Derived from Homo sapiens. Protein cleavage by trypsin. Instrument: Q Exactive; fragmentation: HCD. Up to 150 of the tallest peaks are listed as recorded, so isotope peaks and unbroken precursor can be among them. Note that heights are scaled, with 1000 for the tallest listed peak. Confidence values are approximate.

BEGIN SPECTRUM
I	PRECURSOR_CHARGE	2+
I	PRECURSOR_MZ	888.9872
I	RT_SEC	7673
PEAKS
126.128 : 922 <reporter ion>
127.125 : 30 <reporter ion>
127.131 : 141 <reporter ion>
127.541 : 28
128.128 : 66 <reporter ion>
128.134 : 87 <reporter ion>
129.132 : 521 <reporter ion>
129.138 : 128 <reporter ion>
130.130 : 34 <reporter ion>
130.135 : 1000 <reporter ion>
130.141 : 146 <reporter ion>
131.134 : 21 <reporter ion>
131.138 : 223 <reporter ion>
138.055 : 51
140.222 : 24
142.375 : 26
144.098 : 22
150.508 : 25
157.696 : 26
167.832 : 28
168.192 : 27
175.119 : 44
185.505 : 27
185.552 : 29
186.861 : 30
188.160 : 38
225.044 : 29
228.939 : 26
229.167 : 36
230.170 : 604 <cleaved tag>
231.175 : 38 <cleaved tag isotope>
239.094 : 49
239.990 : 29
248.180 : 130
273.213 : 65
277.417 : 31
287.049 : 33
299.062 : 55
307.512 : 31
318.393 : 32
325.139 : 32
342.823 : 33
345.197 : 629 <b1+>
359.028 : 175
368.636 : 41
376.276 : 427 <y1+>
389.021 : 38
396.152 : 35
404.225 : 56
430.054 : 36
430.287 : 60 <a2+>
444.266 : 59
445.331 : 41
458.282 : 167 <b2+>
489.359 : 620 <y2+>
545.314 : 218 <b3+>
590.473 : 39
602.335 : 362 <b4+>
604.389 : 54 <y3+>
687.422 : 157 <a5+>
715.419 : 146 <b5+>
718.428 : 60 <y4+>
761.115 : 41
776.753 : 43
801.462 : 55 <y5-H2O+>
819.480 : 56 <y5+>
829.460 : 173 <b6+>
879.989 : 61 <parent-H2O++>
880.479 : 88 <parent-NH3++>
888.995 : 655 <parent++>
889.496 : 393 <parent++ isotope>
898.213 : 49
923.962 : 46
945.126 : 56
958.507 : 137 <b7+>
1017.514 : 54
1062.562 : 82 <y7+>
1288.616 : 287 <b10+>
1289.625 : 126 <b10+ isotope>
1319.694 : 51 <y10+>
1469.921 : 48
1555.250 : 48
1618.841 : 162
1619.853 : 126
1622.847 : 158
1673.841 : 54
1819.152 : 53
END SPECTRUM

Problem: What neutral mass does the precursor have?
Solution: M = (m/z − 1.00728) × 2 = 1775.960 Da.

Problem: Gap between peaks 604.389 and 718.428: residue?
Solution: That is a gap of 114.039, so it matches asparagine (N) (residue mass 114.043).

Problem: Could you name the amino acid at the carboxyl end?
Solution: K (lysine).

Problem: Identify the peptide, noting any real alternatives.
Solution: [TMT6plex]-DLSGINETNDLK[TMT6plex]
Estimated probability: 99%